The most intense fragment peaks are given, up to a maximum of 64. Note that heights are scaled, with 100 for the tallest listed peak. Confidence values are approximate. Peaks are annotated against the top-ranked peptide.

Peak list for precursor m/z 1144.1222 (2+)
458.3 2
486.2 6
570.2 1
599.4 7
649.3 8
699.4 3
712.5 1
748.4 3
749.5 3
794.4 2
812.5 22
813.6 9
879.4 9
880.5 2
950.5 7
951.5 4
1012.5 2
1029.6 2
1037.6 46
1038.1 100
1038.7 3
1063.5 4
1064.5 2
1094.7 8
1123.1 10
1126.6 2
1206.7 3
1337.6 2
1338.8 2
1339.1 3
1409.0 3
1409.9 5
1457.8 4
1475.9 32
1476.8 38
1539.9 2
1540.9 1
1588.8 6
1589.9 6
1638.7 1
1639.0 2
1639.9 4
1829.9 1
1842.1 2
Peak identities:
458.3 → b4
649.3 → y7
699.4 → b6
748.4 → y8
812.5 → b7
813.6 → b7 isotope
879.4 → y9
880.5 → y9 isotope
950.5 → y10
951.5 → y10 isotope
1037.6 → y20(2+)
1063.5 → y11
1064.5 → y11 isotope
1094.7 → b10-17
1206.7 → b11-18
1409.0 → b13
1457.8 → y15-18
1475.9 → y15
1539.9 → b14
1540.9 → b14 isotope
1588.8 → y16
1589.9 → y16 isotope
1639.0 → b15
Possible sequences:
1. (carb)-GIPFLQIPTTLLAMVDSSVGGK, low, 40%
Neutral mass: 2286.230 Da

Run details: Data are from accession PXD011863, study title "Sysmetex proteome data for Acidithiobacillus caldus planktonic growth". The sample comes from Acidithiobacillus caldus. Experimental condition: material: planktonic cells. Cleavage enzyme: trypsin. The spectra were recorded on LTQ Orbitrap Elite. Low-resolution MS/MS; allow 0.5 m/z on fragment masses.